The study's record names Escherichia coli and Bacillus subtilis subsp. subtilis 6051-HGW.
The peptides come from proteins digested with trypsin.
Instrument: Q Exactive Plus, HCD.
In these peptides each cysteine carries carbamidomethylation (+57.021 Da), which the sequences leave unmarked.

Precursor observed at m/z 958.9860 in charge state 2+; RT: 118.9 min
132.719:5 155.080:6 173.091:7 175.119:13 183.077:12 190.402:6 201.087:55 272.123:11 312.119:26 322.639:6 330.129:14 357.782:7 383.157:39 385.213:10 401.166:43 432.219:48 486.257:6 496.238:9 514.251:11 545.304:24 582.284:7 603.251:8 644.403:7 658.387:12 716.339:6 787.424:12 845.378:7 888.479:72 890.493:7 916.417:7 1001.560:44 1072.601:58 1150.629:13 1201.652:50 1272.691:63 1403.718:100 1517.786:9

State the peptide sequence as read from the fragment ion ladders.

For precursor m/z 958.9860 and charge 2+: neutral mass 1915.957 Da.

Take water plus a proton (19.018) as the start and read the y series from the C-terminus:
y1 175.119: +156.101 = R
y? 432.219: +257.100 = a gap, perhaps A + W, or C(+57.02) + P, or E + Q
y? 545.304: +113.085 = L/I
y? 658.387: +113.083 = L/I
y? 787.424: +129.037 = E
y? 888.479: +101.055 = T
y? 1001.560: +113.081 = L/I
y? 1072.601: +71.041 = A
y? 1201.652: +129.051 = E
y? 1272.691: +71.039 = A
y? 1403.718: +131.027 = M
Step from the final y ion to the whole peptide (MH+): 513.25 = a gap of unknown composition

b-ion ladder, read starting at the N-terminus, from a single proton (1.007):
b2 201.087: +200.080 = a gap, perhaps A + E
b3 330.129: +129.042 = E
b4 401.166: +71.037 = A
b5 514.251: +113.085 = L/I
b? 845.378: +331.127 = a gap of unknown composition
b? 916.417: +71.039 = A

Reading, N- to C-terminus: <200.080>EALMAEALTELL<257.100>R (unresolved stretches are given as masses). L = Leu or Ile.

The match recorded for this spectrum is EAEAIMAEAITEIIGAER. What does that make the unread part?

Gap 200.080 -> EA (200.080)
Gap 257.100 -> GAE (257.101)
Total: 1915.956 Da calculated, 1915.957 Da from the precursor.

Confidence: high
Peak annotations:
- y1, 175.119
- y4, 432.219
- y5, 545.304
- y6, 658.387
- y7, 787.424
- y8, 888.479
- y9, 1001.560
- y10, 1072.601
- y11, 1201.652
- y12, 1272.691
- y13, 1403.718
- b2, 201.087
- b3, 330.129
- b4, 401.166
- b5, 514.251
- b8, 845.378
- b9, 916.417
- b2-18, 183.077
- b3-18, 312.119
- b4-18, 383.157
- b5-18, 496.238
- a2, 173.091
- a5, 486.257
- int AEA, 272.123